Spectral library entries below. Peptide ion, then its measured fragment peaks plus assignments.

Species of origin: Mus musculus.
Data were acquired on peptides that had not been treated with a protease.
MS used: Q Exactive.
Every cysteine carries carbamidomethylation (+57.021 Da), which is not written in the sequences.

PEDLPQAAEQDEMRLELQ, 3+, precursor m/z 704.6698
101.071	96	Q immonium
102.056	98	E immonium
110.072	29	?
115.087	41	?
120.081	58	?
129.102	264	?
130.050	539	y1-NH3
147.076	999	y1
156.077	37	?
159.091	49	?
199.107	64	a2
201.087	73	int. AE
226.119	143	int. PQ
227.103	93	b2
240.098	50	?
243.134	79	y2-NH3
260.160	454	y2
267.133	26	?
297.156	100	int. PQA
342.129	679	b3
368.191	68	int. PQAA
427.219	283	a4
455.213	539	b4
497.236	68	int. PQAAE
515.210	28	?
552.266	97	b5
569.292	78	?
592.274	69	?
658.388	65	y5
680.323	543	b6
699.815	39	?
723.372	44	?
751.358	697	b7
756.338	27	?
789.428	229	y6
822.392	174	b8
862.393	26	b15²⁺
886.362	39	?
918.470	148	y7
926.919	39	b16²⁺
928.437	32	?
983.977	28	?
1013.439	127	?
1015.483	31	y8-H2O
1031.433	67	?
1033.499	380	y8
1054.308	28	?
1102.485	40	?
1126.514	28	?
1143.556	29	y9-H2O
1144.521	94	y9-NH3
1145.510	71	?
1156.505	38	?
1161.549	174	y9
1174.502	26	?
1242.579	99	?
1272.580	37	y10-H2O
1290.586	111	y10
1398.625	273	?
1400.611	32	?
1407.676	438	?
1511.678	147	?
1610.707	88	b14
1852.831	584	b16
How sure: confident, 99%